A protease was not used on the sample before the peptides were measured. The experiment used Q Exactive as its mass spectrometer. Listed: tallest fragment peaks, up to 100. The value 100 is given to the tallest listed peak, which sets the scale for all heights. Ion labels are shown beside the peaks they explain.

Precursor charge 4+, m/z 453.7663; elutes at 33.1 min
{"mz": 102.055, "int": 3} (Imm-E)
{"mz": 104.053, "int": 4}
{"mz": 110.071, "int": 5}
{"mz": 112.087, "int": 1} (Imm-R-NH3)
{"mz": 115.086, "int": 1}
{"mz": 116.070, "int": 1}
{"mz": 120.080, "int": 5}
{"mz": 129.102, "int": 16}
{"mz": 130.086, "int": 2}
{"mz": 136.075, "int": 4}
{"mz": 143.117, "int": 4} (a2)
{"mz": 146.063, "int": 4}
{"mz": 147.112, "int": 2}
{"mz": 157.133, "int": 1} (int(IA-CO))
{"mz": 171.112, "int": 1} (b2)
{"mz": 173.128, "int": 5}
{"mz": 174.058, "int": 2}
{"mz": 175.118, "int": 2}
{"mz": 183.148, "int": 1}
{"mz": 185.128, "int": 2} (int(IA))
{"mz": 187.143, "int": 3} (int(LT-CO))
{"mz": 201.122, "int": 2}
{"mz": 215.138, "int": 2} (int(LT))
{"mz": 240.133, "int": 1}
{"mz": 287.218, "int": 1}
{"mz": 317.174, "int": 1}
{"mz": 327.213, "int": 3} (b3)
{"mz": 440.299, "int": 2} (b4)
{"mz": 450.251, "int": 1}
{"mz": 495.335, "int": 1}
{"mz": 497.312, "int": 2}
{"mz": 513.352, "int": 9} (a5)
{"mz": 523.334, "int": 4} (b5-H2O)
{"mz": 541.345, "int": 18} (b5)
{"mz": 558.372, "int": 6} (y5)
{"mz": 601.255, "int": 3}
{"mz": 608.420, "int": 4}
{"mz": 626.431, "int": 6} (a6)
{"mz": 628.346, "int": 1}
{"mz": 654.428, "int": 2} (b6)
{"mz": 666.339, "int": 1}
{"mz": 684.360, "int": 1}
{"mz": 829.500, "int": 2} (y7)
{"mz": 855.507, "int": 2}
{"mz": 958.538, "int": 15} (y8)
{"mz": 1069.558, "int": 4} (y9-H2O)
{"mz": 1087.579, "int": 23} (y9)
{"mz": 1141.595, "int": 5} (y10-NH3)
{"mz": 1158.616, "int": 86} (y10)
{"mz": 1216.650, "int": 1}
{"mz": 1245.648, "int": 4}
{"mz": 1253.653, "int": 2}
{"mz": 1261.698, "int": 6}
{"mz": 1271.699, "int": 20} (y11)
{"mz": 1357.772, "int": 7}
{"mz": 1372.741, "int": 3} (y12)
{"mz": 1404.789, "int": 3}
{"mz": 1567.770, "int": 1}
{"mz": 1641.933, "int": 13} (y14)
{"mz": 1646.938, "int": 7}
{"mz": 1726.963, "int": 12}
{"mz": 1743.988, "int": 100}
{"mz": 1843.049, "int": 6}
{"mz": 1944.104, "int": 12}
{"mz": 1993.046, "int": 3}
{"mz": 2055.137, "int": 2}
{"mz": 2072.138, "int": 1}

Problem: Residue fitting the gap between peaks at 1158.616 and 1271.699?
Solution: Gap 113.083: leucine or isoleucine (L/I), residue mass 113.084.

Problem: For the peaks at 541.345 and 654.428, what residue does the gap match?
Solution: gap=113.083; residue=leucine or isoleucine (L/I); residue mass=113.084

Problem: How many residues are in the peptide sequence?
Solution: 16 residues long.

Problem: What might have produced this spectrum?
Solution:
#1 GIRLTIAEERDKRLAA	99%